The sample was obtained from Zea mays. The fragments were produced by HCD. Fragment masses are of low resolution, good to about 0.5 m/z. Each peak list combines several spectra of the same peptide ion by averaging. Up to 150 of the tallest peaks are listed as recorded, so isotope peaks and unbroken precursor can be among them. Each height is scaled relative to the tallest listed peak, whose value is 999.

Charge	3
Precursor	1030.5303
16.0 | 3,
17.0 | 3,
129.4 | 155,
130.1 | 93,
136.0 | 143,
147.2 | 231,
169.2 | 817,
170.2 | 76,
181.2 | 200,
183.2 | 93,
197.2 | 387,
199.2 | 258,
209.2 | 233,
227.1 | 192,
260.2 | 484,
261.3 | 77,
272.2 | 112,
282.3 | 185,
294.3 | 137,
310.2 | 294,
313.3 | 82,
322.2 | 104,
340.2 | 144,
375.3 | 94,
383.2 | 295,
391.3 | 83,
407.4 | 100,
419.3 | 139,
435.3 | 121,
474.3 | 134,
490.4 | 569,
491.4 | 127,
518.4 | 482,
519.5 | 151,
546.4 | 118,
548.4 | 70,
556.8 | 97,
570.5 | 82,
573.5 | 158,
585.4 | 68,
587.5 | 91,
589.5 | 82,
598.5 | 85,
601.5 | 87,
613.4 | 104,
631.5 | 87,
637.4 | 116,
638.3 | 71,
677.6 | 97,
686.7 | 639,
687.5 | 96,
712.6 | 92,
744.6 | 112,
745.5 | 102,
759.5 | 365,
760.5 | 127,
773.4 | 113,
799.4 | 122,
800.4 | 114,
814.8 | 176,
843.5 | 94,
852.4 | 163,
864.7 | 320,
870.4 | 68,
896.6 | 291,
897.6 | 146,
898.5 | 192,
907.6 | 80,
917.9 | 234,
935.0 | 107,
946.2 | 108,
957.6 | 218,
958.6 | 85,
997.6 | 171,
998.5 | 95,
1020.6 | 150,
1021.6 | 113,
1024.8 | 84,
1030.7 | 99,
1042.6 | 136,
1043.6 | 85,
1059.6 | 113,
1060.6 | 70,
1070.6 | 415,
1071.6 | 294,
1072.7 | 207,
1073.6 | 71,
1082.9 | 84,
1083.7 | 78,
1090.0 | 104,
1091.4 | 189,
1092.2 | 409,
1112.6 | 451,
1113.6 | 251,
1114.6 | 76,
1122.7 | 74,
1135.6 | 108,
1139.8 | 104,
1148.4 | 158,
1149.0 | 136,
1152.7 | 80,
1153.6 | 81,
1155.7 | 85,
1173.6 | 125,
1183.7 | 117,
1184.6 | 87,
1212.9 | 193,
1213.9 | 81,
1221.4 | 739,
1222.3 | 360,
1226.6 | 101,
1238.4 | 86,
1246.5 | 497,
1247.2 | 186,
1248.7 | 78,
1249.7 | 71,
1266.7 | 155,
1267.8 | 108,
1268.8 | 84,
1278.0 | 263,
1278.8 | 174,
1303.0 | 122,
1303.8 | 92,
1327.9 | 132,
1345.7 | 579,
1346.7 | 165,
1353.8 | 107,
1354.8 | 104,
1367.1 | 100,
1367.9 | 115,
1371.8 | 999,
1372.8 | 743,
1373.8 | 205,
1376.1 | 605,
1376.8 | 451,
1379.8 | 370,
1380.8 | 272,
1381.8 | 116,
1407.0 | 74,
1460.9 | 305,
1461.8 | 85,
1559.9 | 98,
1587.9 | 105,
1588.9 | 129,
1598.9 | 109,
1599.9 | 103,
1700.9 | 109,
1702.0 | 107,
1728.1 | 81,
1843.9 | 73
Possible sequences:
  EPIPVLPTVHYNMGGIPTNYHGEVVDIK - 99%
Molecular formula: C141H217N35O41S
Peak identities: imm Y at 136.0; y1 at 147.2; a2 at 199.2; b2-H2O at 209.2; b2 at 227.1; y2 at 260.2; b3-H2O at 322.2; b3 at 340.2; y3 at 375.3; b4-H2O at 419.3; y4 at 474.3; b5-H2O at 518.4; b5-H2O isotope at 519.5; y5 at 573.5; y10(2+) at 587.5; b6-H2O at 631.5; y12(2+) at 686.7; y7 at 759.5; y7 isotope at 760.5; y8 at 896.6; y8 isotope at 897.6; prec-H2O(3+) at 1024.8; y9-NH3 at 1042.6; y9-NH3 isotope at 1043.6; y9 at 1059.6; y9 isotope at 1060.6; b10 at 1083.7; y10-H2O at 1155.7; y10 at 1173.6; y22(2+) at 1221.4; y23(2+) at 1278.0; y12 at 1371.8; y12 isotope at 1372.8; y25(2+) at 1376.1; b26-H2O(2+) at 1407.0; y15 at 1598.9; y15 isotope at 1599.9; b16-H2O at 1700.9; b16-H2O isotope at 1702.0; y17 at 1843.9